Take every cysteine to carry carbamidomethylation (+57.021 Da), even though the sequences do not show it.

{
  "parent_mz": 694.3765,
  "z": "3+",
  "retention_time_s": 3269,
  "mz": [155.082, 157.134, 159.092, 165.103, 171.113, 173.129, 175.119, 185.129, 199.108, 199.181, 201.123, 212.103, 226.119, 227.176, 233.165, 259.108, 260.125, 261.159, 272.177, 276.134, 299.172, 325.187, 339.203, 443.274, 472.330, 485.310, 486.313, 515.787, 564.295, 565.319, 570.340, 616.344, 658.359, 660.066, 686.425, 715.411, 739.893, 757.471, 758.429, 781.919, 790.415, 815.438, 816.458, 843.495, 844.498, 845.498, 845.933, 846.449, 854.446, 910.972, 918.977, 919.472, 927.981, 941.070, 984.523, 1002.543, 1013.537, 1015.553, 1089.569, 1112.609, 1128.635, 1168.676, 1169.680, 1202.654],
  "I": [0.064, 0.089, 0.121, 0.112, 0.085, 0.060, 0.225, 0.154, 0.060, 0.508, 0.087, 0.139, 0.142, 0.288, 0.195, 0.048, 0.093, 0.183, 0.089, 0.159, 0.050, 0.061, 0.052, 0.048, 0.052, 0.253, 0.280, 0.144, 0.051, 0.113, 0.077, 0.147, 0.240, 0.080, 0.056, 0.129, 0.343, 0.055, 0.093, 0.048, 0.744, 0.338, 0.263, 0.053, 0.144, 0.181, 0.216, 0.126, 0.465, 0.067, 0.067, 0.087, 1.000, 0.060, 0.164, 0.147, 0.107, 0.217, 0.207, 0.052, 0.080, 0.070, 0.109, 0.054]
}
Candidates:
1. LLFQTYWVGSREEILAR, probability 99%
Modified residues: none | Calculated monoisotopic mass: 2080.1106 Da | Backbone bonds with an ion: 10 of 16 | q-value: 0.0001 | Taxon: Frankia alni | Measured neutral mass: 2080.108 Da
Peak labels:
m/z 927.981: y15²⁺
m/z 790.415: y13²⁺
m/z 199.181: a2
m/z 854.446: y14²⁺
m/z 739.893: y12²⁺
m/z 227.176: b2
m/z 658.359: y11²⁺
m/z 175.119: y1
m/z 845.933: y14-NH3²⁺
m/z 984.523: y16²⁺
m/z 276.134: FQ internal
m/z 185.129: LA internal
m/z 515.787: y9²⁺
m/z 159.092: imm. W
m/z 565.319: y10²⁺
m/z 1013.537: y9-NH3
m/z 157.134: LA-CO internal
m/z 919.472: y15-NH3²⁺
m/z 918.977: y15-H2O²⁺
m/z 1112.609: y10-NH3
m/z 472.330: y4
Another precursor seems to contribute: LFLSLGSTPIANR/2 at m/z 694.90, with b2 261.159, y5 570.340, y8 815.438, y10 1015.553, y11 1128.635

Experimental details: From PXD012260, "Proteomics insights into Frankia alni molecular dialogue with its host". The sample was obtained from Frankia alni ACN14a. Conditions of this sample: strain: ACN14a. Cleaved with trypsin. Source instrument: Q Exactive.